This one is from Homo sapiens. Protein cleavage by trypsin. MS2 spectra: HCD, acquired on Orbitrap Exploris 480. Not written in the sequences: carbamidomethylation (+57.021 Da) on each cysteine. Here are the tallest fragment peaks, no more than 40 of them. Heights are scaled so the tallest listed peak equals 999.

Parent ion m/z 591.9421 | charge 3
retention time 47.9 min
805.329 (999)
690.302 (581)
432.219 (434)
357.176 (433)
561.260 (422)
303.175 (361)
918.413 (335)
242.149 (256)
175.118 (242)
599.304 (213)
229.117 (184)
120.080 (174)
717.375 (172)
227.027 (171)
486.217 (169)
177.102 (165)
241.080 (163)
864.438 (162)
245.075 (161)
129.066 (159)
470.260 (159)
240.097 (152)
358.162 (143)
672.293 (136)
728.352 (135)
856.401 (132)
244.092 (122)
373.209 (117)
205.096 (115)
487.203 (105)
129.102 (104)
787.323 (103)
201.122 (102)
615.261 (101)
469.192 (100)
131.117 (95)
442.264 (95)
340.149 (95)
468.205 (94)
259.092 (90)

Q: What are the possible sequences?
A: IQDLEEQLDEEEGAR (0.99)

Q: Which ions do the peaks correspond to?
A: 129.07 [internal GA]; 175.12 [y1]; 201.12 [internal DL-CO]; 229.12 [internal DL]; 241.08 [internal EE-H2O]; 242.15 [b2]; 244.09 [internal QD]; 245.08 [internal DE]; 259.09 [internal EE]; 303.18 [y3]; 340.15 [b3-NH3]; 357.18 [b3]; 358.16 [internal DLE]; 432.22 [y4]; 442.26 [a4]; 470.26 [b4]; 486.22 [internal QDLE]; 487.20 [internal DLEE]; 561.26 [y5]; 599.30 [b5]; 672.29 [y6-H2O]; 690.30 [y6]; 787.32 [y7-H2O]; 805.33 [y7]; 856.40 [b7]; 918.41 [y8]

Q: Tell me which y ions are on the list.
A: y1, y3, y4, y5, y6, y7 and y8.

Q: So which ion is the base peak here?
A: m/z 805.329 is labelled y7, which refers to the last 7 residues (DEEEGAR), charge 1+.

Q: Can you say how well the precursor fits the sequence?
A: Theoretical m/z 591.9428; mass error -1.1 ppm.